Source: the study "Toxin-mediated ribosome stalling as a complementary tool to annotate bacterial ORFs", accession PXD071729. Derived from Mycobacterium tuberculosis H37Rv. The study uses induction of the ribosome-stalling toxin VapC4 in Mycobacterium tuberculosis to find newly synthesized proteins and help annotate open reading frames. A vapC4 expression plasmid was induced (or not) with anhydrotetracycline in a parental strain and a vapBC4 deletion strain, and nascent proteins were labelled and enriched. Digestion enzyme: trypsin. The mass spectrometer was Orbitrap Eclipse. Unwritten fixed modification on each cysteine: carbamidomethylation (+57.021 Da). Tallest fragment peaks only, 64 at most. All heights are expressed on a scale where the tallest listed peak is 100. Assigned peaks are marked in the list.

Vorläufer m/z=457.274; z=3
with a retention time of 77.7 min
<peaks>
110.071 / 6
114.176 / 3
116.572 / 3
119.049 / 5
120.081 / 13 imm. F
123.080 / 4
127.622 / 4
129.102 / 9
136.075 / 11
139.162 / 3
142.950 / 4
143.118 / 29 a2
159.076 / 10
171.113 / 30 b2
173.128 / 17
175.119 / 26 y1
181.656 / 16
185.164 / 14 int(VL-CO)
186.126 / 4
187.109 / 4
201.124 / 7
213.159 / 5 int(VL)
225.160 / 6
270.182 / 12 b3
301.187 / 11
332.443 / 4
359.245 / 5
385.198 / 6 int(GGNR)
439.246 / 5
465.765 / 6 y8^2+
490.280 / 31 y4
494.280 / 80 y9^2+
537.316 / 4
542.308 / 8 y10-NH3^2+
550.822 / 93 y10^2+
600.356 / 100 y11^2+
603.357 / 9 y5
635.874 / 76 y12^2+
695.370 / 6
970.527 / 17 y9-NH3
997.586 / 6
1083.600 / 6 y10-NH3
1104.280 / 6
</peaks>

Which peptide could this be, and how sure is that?
VAVLGGNRIPFAR
Conf.: secure, 99%
Next best: none close